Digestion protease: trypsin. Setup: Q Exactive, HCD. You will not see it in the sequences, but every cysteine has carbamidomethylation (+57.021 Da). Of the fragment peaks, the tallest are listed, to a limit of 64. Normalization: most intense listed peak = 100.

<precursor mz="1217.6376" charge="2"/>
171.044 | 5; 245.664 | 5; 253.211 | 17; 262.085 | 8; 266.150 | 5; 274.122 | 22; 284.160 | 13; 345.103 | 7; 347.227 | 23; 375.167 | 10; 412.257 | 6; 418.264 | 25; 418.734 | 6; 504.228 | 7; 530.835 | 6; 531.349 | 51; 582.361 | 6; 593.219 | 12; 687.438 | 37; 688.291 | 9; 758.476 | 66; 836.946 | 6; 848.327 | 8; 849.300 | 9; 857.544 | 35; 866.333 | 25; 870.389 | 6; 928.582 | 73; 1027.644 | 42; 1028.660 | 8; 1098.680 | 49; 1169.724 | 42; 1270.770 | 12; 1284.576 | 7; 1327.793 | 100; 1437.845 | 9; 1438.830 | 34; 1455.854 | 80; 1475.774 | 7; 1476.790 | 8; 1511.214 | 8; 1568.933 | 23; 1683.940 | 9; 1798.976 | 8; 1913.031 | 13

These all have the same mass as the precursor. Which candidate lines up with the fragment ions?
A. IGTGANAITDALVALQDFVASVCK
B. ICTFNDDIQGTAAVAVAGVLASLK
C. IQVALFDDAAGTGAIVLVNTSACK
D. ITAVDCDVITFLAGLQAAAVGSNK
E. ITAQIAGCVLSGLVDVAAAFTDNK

Choose B, ICTFNDDIQGTAAVAVAGVLASLK.

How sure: 0.99
Annotation:
mz,ion
262.085,int(CT)
274.122,b2
345.103,int(NDD)
347.227,y3
375.167,b3
418.264,y4
504.228,b4-H2O
531.349,y5
687.438,y7
758.476,y8
848.327,b7-H2O
849.300,b7-NH3
857.544,y9
866.333,b7
928.582,y10
1027.644,y11
1098.680,y12
1169.724,y13
1270.770,y14
1327.793,y15
1437.845,y16-H2O
1438.830,y16-NH3
1455.854,y16
1568.933,y17
1798.976,y19
1913.031,y20